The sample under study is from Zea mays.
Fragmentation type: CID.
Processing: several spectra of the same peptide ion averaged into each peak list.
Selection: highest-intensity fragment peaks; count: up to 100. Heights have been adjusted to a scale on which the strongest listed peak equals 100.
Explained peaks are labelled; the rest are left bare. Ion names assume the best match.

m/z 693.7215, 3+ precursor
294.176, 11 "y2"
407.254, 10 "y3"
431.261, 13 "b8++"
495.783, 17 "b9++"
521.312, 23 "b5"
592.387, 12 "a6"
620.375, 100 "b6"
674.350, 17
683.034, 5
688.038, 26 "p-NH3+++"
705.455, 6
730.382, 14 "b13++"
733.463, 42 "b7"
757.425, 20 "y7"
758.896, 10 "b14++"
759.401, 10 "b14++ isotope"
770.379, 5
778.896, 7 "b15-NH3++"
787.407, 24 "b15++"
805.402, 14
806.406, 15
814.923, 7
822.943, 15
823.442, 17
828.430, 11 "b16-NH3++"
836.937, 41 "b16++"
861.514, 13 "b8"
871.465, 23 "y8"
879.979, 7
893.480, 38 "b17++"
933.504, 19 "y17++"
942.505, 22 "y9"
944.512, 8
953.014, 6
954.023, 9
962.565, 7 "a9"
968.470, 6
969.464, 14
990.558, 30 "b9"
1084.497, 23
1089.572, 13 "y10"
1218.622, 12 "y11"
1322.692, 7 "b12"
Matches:
1) GRPPLVLQEFANHGGVLFK - 0.99
Modifications: none
Elemental formula: C97H151N27O24
Share of listed intensity explained: 77%
Backbone bonds with an ion: 14 of 18